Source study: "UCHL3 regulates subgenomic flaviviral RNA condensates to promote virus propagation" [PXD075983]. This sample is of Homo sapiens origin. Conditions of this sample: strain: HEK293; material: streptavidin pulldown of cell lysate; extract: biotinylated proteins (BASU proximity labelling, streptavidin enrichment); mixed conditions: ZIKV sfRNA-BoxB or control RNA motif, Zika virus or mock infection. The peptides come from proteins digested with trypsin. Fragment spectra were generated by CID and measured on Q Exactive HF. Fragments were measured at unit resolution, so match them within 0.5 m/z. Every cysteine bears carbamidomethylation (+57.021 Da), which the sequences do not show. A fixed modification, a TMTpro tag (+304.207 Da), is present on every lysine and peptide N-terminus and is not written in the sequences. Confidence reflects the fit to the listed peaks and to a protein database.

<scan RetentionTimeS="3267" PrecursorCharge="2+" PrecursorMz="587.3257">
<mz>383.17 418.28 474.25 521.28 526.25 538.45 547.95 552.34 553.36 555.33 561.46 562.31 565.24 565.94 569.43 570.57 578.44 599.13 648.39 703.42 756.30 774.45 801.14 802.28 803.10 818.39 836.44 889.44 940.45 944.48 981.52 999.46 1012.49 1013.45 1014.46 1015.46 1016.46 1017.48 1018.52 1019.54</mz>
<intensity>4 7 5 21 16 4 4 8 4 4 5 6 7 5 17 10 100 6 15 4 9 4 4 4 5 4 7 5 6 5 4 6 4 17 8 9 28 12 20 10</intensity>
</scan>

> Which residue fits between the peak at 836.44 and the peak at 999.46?
Delta = 163.02; match: tyrosine (Y) (residue mass 163.06).

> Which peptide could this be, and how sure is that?
  LTESTYR - good

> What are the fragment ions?
418.28 → b1
526.25 → y4
578.44 → prec-H2O²⁺
648.39 → b3
756.30 → y6
818.39 → b5-H2O
836.44 → b5
981.52 → b6-H2O
999.46 → b6

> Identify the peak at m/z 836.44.
It is b5 at m/z 836.44: the first 5 residues (LTEST), charge 1+.

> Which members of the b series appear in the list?
b1, b3, b5 and b6.